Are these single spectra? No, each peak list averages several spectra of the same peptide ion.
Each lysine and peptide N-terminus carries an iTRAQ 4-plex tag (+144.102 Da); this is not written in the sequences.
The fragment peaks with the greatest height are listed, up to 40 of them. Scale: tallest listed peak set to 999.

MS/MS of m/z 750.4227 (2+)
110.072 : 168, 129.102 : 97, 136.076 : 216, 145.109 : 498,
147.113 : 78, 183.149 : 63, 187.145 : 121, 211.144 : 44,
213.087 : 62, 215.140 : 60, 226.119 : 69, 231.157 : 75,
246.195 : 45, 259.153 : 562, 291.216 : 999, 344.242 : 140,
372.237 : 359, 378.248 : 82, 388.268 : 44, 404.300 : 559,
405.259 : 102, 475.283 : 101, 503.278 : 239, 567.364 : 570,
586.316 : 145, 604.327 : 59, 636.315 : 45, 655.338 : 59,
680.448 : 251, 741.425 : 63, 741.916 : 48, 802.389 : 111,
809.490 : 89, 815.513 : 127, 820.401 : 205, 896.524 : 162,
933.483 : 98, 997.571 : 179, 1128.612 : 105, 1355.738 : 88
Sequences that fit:
#1 NIMTSEIYLK (prob. 99%)
Modifications: only the fixed ones; Molecular formula: C62[13C]6H114N14[15N]2O19S; Calculated monoisotopic mass: 1498.8309 Da; Cleavages seen: 9 of 9; Residues whose order the peaks leave open: none
Assigned peaks: imm Y = 136.076, intact tag = 145.109, a1 = 231.157, b1 = 259.153, y1 = 291.216, a2 = 344.242, b2 = 372.237, y2 = 404.300, a3 = 475.283, b3 = 503.278, y3 = 567.364, b4-H2O = 586.316, b4 = 604.327, y4 = 680.448, prec-H2O++ = 741.425, prec-NH3++ = 741.916, b6-H2O = 802.389, y5 = 809.490, b6 = 820.401, y6 = 896.524, b7 = 933.483, y7 = 997.571, y8 = 1128.612

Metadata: The biological material was derived from Plasmodium falciparum. The fragments were produced by HCD.